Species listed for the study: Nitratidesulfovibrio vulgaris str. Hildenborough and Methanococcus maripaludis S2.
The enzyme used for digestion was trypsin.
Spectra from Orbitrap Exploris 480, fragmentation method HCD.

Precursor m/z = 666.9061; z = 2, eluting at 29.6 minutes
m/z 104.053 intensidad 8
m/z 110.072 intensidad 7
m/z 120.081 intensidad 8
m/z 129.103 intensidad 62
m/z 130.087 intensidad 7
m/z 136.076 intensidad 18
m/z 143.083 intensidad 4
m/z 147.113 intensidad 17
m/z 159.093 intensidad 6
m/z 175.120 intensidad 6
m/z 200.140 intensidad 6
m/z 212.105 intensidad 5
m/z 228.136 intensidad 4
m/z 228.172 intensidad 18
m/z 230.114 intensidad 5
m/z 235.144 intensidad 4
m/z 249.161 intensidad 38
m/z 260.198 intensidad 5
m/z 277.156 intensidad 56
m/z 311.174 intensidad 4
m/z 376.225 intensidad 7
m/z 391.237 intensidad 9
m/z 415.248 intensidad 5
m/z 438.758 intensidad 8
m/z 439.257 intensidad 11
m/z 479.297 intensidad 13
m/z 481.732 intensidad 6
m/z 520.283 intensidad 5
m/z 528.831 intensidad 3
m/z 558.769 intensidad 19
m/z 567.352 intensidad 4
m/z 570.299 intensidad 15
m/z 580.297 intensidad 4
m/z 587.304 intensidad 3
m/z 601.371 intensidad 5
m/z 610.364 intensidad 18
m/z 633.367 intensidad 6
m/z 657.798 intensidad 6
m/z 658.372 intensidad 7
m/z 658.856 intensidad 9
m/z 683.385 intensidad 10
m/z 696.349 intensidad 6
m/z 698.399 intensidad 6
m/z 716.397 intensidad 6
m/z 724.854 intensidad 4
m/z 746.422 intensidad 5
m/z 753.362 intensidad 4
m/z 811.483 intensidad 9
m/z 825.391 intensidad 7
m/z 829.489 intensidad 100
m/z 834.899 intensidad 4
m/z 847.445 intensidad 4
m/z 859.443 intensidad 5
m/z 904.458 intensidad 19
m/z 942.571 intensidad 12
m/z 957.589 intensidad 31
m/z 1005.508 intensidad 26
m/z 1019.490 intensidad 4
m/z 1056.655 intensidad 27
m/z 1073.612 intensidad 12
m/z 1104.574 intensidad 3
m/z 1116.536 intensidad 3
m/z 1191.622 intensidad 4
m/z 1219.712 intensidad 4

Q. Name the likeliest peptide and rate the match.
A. IYVKPVLEMIK
Match probability: 0.99
Alternative assignments: nothing close

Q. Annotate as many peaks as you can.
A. immonium M = 104.053, y_1-H2O = 129.103, y_1-NH3 = 130.087, immonium Y = 136.076, y_1 = 147.113, internal-VK = 228.172, a_2 = 249.161, y_2 = 260.198, b_2 = 277.156, b_3 = 376.225, y_3 = 391.237, y_7++ = 415.248, internal-PVLE = 439.257, y_8++ = 479.297, y_4 = 520.283, y_9++ = 528.831, internal-PVLEM = 570.299, b_5 = 601.371, y_10++ = 610.364, y_5 = 633.367, internal-PVLEMI = 683.385, y_7-H2O = 811.483, y_7 = 829.489, b_8 = 942.571, y_8 = 957.589, y_9 = 1056.655, b_9 = 1073.612, y_10 = 1219.712

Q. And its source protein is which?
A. Phosphoribosylformylglycinamidine cyclo-ligase (purM, Q6LXU3, Methanococcus maripaludis), residues 220 to 230.

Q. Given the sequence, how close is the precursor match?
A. Calculated m/z 666.9016 implies an error of +6.7 ppm.

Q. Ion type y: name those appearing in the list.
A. y1, y2, y3, y4, y5, y7, y8, y9 and y10.

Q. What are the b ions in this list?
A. b2, b3, b5, b8 and b9.